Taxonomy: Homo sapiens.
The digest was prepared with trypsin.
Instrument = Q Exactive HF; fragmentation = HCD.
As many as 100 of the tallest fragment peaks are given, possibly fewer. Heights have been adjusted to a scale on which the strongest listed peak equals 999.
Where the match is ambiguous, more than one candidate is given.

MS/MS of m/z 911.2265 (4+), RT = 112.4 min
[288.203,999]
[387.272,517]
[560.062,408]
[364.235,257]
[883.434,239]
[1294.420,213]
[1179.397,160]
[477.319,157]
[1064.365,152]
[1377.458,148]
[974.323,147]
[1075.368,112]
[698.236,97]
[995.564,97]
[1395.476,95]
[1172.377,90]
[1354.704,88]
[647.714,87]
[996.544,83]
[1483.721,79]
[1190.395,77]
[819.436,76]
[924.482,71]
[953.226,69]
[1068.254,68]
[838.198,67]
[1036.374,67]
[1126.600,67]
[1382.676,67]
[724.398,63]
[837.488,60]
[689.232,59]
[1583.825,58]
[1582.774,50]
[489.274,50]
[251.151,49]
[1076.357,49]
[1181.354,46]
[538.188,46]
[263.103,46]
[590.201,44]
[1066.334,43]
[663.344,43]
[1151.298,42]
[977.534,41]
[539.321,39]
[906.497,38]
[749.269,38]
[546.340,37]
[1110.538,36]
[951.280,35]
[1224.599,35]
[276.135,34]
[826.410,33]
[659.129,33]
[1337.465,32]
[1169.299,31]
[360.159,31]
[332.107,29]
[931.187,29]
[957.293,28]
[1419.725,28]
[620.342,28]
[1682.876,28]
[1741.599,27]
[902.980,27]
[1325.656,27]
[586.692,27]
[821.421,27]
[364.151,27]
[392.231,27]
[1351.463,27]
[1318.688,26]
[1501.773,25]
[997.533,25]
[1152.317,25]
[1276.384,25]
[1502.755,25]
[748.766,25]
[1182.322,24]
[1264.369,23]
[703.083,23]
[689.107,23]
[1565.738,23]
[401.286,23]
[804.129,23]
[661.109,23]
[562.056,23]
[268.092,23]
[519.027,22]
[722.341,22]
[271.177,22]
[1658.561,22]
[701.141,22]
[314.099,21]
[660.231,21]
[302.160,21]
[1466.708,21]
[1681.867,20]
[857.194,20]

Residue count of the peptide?
The peptide has 34 residues.

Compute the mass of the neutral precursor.
3640.877 Da, where the mass equals 4 times (m/z − 1.00728).

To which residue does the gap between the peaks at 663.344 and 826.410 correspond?
They sit 163.066 apart, and that matches tyrosine (Y) (residue mass 163.063).

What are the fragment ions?
288.203 -> y2, 401.286 -> y3, 663.344 -> y5, 826.410 -> y6, 883.434 -> y7, 1224.599 -> y10, 1325.656 -> y11, 1382.676 -> y12, 1483.721 -> y13, 1582.774 -> y14, 1681.867 -> y15, 997.533 -> y18++, 539.321 -> b5, 724.398 -> b8, 837.488 -> b9, 995.564 -> b11, 1126.600 -> b12, 1354.704 -> b14, 1501.773 -> b15, 271.177 -> y2-NH3, 819.436 -> y7-CH4SO, 1419.725 -> y13-CH4SO, 1466.708 -> y13-NH3, 1565.738 -> y14-NH3, 924.482 -> y17-H2O++, 906.497 -> b10-H2O, 977.534 -> b11-H2O, 360.159 -> internal-MLD, 1682.876 -> y15 M+1

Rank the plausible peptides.
SPLLQGGALSAMLDFFQALVVTGTNNLGYM[Oxidation]DLLR
Probability correct: 0.99
Alternative assignments: none close